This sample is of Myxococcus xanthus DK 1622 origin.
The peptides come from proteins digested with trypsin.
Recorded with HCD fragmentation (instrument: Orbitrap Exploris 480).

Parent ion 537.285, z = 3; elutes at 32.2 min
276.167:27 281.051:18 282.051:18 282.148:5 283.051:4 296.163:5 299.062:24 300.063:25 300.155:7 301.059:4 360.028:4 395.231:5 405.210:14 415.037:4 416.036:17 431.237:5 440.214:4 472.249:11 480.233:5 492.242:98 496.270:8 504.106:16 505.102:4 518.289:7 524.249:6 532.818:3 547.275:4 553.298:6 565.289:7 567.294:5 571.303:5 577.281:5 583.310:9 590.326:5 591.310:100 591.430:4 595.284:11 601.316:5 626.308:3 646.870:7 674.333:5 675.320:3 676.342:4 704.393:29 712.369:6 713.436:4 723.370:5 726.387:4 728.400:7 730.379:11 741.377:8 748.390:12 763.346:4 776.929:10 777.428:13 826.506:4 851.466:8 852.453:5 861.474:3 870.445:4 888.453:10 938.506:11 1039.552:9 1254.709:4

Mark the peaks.
276.167 -> y2 | 405.210 -> y3 | 492.242 -> y4 | 591.310 -> y5 | 296.163 -> y5++ | 704.393 -> y6 | 851.466 -> y7 | 938.506 -> y8 | 1039.552 -> y9 | 726.387 -> y13++ | 571.303 -> b6 | 440.214 -> b5-H2O | 553.298 -> b6-H2O | 741.377 -> b8-H2O | 888.453 -> b9-H2O | 300.155 -> int(PTT) | 601.316 -> int(PTTITS)

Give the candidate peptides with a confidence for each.
ASPTTITSFLVSETR (confidence 99%)
Probably co-isolated: SHADLAPYIDHTLLKPEAR, 4+, precursor 537.54. Ions: 472.249 -> y4 | 524.249 -> b5 | 595.284 -> b6 | 713.436 -> y6